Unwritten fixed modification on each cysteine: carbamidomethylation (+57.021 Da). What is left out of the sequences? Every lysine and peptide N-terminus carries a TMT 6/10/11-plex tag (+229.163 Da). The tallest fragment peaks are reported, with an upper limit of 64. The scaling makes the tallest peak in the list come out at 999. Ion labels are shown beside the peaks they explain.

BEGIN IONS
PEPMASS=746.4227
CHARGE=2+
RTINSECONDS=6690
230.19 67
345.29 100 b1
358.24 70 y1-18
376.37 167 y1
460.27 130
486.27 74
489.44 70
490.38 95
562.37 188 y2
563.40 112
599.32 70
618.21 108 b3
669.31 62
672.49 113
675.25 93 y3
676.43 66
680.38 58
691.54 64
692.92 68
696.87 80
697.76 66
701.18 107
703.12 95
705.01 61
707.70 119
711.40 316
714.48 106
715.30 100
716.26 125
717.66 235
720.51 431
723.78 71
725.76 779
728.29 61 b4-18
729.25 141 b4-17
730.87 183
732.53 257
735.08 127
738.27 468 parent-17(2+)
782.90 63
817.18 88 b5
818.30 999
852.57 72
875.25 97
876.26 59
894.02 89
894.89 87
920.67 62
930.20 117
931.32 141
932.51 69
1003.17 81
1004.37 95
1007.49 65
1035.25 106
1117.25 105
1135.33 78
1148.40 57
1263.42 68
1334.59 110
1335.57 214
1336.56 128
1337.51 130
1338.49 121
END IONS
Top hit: DICQAIWK [90%]
Calculated monoisotopic mass: 1490.8321 Da; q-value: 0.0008; Taxon: Homo sapiens; Order taken from the database: I2-C3, Q4-A5

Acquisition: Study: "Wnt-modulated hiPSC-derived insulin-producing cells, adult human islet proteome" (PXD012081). Biological source: Homo sapiens. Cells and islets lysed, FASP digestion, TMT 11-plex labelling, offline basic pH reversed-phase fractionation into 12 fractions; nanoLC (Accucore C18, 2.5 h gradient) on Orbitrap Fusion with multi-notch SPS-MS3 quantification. Enzyme used for proteolysis: trypsin. Fragment spectra were generated by CID and measured on Orbitrap Fusion. Fragment tolerance: 0.5 m/z.